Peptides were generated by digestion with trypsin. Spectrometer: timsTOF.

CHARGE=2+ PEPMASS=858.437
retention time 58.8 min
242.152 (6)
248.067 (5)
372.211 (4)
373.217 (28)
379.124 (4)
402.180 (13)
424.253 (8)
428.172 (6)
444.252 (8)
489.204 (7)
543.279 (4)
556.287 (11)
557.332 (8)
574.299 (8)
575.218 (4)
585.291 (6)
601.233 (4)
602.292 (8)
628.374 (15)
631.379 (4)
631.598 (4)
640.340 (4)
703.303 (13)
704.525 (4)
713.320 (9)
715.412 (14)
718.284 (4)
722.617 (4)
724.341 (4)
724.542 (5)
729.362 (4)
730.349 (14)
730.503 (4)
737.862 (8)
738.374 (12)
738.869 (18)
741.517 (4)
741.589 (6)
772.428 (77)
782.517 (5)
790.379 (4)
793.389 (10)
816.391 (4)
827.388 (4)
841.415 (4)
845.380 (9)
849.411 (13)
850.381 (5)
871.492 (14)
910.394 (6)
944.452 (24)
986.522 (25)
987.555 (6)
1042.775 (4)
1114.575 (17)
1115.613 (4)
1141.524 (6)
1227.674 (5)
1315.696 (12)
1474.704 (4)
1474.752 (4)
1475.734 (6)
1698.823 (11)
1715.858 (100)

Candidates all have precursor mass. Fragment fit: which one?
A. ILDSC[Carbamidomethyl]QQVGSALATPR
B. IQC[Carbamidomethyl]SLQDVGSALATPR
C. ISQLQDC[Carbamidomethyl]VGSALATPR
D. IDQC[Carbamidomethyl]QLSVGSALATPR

B. b and y ions matched in the spectrum: 9 for A, 19 for B, 9 for C and 9 for D.

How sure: 99%
Fragment annotation:
parent	1715.858
y8	772.428
y3	373.217
y10	986.522
b8	944.452
y11	1114.575
y6	628.374
y7	715.412
y9	871.492
b6	730.349
b3	402.180
y15-NH3^2	793.389
b7	845.380
b6-NH3	713.320
y4	444.252
b5	602.292
y14^2	737.862
y5	557.332
a5	574.299
b4	489.204
b2	242.152
b11-H2O	1141.524
internal C[Carbamidomethyl]S	248.067
y12	1227.674
y14-NH3^2	729.362
b7-H2O	827.388
y14	1474.752